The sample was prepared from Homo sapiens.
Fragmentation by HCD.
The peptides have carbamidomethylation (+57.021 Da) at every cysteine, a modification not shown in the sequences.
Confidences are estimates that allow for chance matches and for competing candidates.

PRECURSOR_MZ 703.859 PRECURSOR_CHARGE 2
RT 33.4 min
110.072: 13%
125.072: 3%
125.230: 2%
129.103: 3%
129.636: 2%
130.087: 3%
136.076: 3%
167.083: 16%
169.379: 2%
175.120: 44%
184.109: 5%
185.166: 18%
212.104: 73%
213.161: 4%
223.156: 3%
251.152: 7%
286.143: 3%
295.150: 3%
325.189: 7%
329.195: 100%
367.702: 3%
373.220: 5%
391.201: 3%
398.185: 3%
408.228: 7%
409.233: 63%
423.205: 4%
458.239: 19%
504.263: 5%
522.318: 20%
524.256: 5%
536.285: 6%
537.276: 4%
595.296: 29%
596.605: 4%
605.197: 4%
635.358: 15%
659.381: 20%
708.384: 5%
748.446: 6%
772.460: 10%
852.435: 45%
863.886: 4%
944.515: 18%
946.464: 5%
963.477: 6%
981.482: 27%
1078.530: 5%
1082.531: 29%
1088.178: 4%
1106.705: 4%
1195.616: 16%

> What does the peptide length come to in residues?
The peptide is 13 residues long.

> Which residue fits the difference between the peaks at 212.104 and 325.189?
That is a gap of 113.085, so it matches leucine or isoleucine (L/I) (residue mass 113.084).

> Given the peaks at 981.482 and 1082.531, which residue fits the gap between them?
The step is 101.049; threonine (T) has residue mass 101.048 and matches it.

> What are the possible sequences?
1. PNLTEGSLHEPGR: 99%

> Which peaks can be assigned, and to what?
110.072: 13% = Imm-H
125.072: 3% = ?
125.230: 2% = ?
129.103: 3% = ?
129.636: 2% = ?
130.087: 3% = ?
136.076: 3% = ?
167.083: 16% = ?
169.379: 2% = ?
175.120: 44% = y1
184.109: 5% = a2
185.166: 18% = ?
212.104: 73% = b2
213.161: 4% = ?
223.156: 3% = int(LH-CO)
251.152: 7% = int(LH)
286.143: 3% = ?
295.150: 3% = ?
325.189: 7% = b3
329.195: 100% = y3
367.702: 3% = ?
373.220: 5% = ?
391.201: 3% = ?
398.185: 3% = ?
408.228: 7% = b4-H2O
409.233: 63% = ?
423.205: 4% = ?
458.239: 19% = y4
504.263: 5% = ?
522.318: 20% = ?
524.256: 5% = ?
536.285: 6% = ?
537.276: 4% = b5-H2O
595.296: 29% = y5
596.605: 4% = ?
605.197: 4% = ?
635.358: 15% = ?
659.381: 20% = ?
708.384: 5% = y6
748.446: 6% = ?
772.460: 10% = ?
852.435: 45% = y8
863.886: 4% = ?
944.515: 18% = ?
946.464: 5% = ?
963.477: 6% = y9-H2O
981.482: 27% = y9
1078.530: 5% = b10
1082.531: 29% = y10
1088.178: 4% = ?
1106.705: 4% = ?
1195.616: 16% = y11

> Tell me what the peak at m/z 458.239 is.
m/z 458.239 = y4; the last 4 residues (EPGR), charge 1+.

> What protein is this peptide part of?
Ankyrin repeat domain-containing protein 27 (ANKRD27, Q96NW4), residues 964 to 976.

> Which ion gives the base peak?
m/z 329.195 is due to y3, that is, the last 3 residues (PGR), charge 1+.

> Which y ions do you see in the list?
y1, y3, y4, y5, y6, y8, y9, y10 and y11.